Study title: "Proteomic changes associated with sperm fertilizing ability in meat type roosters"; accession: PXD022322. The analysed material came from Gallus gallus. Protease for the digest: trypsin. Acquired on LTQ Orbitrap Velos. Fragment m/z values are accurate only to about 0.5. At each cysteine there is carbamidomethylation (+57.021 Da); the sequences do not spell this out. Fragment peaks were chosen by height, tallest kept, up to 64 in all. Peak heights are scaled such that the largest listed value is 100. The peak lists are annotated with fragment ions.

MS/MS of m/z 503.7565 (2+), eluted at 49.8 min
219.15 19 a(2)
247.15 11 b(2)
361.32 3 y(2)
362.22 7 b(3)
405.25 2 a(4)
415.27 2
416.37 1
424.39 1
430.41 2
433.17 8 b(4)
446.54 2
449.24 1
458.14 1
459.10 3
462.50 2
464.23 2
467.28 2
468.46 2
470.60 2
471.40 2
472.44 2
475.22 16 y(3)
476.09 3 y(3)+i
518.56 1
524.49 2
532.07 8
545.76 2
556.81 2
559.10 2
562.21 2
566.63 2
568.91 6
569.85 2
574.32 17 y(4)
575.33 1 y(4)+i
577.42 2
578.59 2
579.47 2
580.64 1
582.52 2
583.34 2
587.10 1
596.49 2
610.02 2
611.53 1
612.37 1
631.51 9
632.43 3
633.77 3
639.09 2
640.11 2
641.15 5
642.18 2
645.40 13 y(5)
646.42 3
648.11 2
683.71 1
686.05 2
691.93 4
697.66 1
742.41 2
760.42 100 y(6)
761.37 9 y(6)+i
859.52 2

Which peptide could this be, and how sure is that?
1) FVDAVNWR (high)

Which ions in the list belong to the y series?
y2, y3, y4, y5 and y6.

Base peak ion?
Peak m/z 760.42 -> y(6): the last 6 residues (DAVNWR), charge 1+.

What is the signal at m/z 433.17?
m/z 433.17 is labelled b(4), which refers to the first 4 residues (FVDA), charge 1+.